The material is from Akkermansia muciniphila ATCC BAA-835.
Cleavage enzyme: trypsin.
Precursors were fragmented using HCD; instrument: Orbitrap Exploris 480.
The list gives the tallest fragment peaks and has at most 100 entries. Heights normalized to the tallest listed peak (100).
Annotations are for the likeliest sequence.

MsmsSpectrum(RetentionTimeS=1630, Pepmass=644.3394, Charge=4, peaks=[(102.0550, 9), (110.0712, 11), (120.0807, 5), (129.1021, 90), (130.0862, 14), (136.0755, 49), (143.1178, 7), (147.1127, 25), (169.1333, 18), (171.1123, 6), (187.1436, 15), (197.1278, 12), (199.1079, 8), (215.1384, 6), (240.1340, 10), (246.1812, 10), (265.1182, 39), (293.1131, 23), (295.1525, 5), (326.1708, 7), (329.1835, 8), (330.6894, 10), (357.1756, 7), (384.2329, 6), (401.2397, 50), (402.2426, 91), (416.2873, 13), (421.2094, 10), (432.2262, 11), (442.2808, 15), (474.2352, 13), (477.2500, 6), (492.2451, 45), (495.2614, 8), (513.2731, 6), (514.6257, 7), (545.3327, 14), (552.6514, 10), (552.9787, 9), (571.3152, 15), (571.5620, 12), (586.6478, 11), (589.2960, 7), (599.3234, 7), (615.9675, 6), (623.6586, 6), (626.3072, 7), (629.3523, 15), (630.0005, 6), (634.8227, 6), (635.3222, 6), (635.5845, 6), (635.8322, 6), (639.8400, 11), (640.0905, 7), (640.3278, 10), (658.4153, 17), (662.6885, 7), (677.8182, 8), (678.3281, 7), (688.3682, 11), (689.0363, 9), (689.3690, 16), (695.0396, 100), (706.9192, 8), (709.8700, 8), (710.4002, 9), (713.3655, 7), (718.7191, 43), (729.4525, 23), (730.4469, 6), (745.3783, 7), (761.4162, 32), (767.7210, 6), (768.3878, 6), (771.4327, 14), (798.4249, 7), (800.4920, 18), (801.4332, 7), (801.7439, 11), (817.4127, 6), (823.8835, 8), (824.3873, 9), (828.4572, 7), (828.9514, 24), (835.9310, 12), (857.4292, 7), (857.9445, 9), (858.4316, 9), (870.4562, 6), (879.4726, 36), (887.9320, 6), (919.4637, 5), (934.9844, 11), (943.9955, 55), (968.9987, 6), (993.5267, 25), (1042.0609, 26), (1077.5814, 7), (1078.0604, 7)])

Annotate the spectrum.
147.1127  y1 +K
246.1812  y2 +V
416.2873  y4 +GL
545.3327  y5 +E
658.4153  y6 +L
729.4525  y7 +A
800.4920  y8 +A
706.9192  y13^2
771.4327  y14^2 +E
514.6257  y14^3
828.9514  y15^2 +D
879.4726  y16^2 +T
586.6478  y16^3
943.9955  y17^2 +E
993.5267  y18^2 +V
662.6885  y18^3
1042.0609  y19^2 +P
695.0396  y19^3
1077.5814  y20^2 +A
718.7191  y20^3
761.4162  y21^3 +K
571.3152  y21^4
293.1131  b2 +YE
421.2094  b3 +K
492.2451  b4 +A
589.2960  b5 +P
295.1525  b5^2
688.3682  b6 +V
817.4127  b7 +E
823.8835  b14^2
887.9320  b15^2 +K
615.9675  b16^3 +A
129.1021  y1-H2O
130.0862  y1-NH3
870.4562  y16-H2O^2
934.9844  y17-H2O^2
474.2352  b4-H2O
265.1182  a2
639.8400  precursor-H2O^4
640.0905  precursor-NH3^4
143.1178  int GL-CO
169.1333  int PV-CO
171.1123  int GL
197.1278  int PV
326.1708  int PVE
329.1835  int EKA
102.0550  imm E
136.0755  imm Y
571.5620  y21^4 M+1
824.3873  b14^2 M+1

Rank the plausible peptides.
YEKAPVETDEQRAEKAALEGLVK
Certainty: 0.99